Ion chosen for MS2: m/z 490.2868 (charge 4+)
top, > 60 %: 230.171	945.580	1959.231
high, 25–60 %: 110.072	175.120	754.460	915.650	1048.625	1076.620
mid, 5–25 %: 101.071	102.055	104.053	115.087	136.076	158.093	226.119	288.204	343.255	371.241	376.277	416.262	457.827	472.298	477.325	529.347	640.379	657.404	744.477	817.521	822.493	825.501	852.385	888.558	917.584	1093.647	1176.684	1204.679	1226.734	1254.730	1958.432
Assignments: 175.120 [y1], 288.204 [y2], 416.262 [y3], 529.347 [y4], 657.404 [y5], 754.460 [y6], 817.521 [b3], 888.558 [b4], 945.580 [b5], 1076.620 [b6], 1204.679 [b7], 158.093 [y1-NH3], 640.379 [y5-NH3], 917.584 [a5], 1048.625 [a6], 1176.684 [a7], 101.071 [Q immonium], 102.055 [E immonium], 104.053 [M immonium], 230.171 [tag ion]
Assignment: [TMT6plex]-TK[TMT6plex]EAGMQPQLQIR
Confidence in the match: 0.99
Other possibilities: none in contention
PTMs: a TMT 6/10/11-plex tag on the N-terminus and a TMT 6/10/11-plex tag on K2
Calculated monoisotopic mass: 1957.1185 Da
Error: -0.2 ppm
Matched intensity: 54%
Protein match: Hypoxia up-regulated protein 1 (HYOU1, Q9Y4L1)
Order not fixed by the main ion series: T1-E3

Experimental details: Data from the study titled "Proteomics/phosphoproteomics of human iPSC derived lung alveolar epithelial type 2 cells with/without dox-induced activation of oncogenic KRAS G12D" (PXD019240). Sample organism: Homo sapiens. Enzymatic digestion was performed using trypsin. Mass spectrometer used: Q Exactive HF-X. The peak lists were processed by MaxQuant, which moves fragments of known charge to their 1+ m/z.